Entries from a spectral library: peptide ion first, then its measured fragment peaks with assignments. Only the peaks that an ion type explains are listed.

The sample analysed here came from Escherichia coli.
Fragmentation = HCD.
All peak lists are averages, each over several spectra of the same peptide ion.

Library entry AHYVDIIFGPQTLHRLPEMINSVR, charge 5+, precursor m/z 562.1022
199.109 [13.5] int(PE-28)
209.105 [31.1] b(2)
215.140 [12.9] int(TL)
226.120 [20.9] int(PQ)
227.104 [24.9] int(PE)
372.169 [26.2] b(3)
475.266 [17.2] y(4)
586.261 [65.1] b(5)
597.666 [51.8] y(15)^3+
607.841 [18.7] y(10)^2+
616.673 [46.9] y(16)^3+
665.695 [56.1] y(17)^3+
671.354 [18.6] a(6)
676.372 [44.8] y(11)^2+
699.351 [100.0] b(6)
719.389 [12.5] y(6)
732.915 [28.0] y(12)^2+
783.438 [62.8] y(13)^2+
812.436 [14.5] b(7)
838.957 [12.1] y(14)-17^2+
847.467 [28.5] y(14)^2+
895.995 [17.7] y(15)^2+
924.508 [25.5] y(16)^2+
945.489 [26.7] y(8)
Reliability: 99%

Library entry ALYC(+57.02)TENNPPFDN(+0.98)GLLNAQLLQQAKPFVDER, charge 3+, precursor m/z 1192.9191
304.161 [41.8] y(2)
324.101 [5.9] int(YC(+57.02))
348.192 [7.4] b(3)
419.188 [6.9] y(3)
457.208 [16.4] int(PPFD)
518.260 [4.8] y(4)
572.235 [25.6] int(PPFDN(+0.98))
738.312 [4.5] b(6)
762.378 [53.8] y(6)
852.358 [6.9] b(7)
890.474 [11.1] y(7)
949.373 [17.6] b(8)-17
961.511 [10.2] y(8)
966.397 [13.9] b(8)
1020.568 [17.4] y(18)^2+
1078.080 [15.0] y(19)^2+
1089.569 [8.5] y(9)
1135.595 [5.8] y(20)^2+
1217.629 [10.0] y(10)
1257.664 [20.1] y(22)^2+
1297.188 [11.0] y(23)-18^2+
1297.677 [23.0] y(23)-17^2+
1306.189 [100.0] y(23)^2+
1330.713 [8.4] y(11)
1363.208 [6.9] y(24)^2+
1420.225 [4.4] y(25)^2+
1443.796 [5.7] y(12)
1642.897 [4.9] y(14)
1756.936 [5.4] y(15)
2040.141 [15.5] y(18)
2155.163 [6.2] y(19)
Reliability: 99%

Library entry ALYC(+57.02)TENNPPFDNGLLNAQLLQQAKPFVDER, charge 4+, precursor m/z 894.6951
299.171 [6.2] int(LNA)
304.162 [100.0] y(2)
314.145 [9.2] int(NAQ)
324.101 [10.0] int(YC(+57.02))
348.191 [14.7] b(3)
419.188 [15.3] y(3)
457.208 [25.1] int(PPFD)
518.257 [9.3] y(4)
628.272 [27.5] int(PPFDNG)
722.400 [12.0] y(12)^2+
762.378 [90.3] y(6)
786.427 [13.3] y(13)^2+
821.947 [16.7] y(14)^2+
870.796 [27.6] y(23)^3+
878.969 [33.2] y(15)^2+
890.471 [22.1] y(7)
891.461 [13.8] y(7) M+1
935.514 [39.2] y(16)^2+
949.368 [23.3] b(8)-17
961.510 [21.4] y(8)
966.398 [23.8] b(8)
1020.561 [11.1] y(18)^2+
1089.570 [20.5] y(9)
1200.604 [12.1] y(10)-17
1217.623 [20.8] y(10)
1257.164 [11.5] y(22)^2+
1330.705 [17.1] y(11)
Reliability: 99%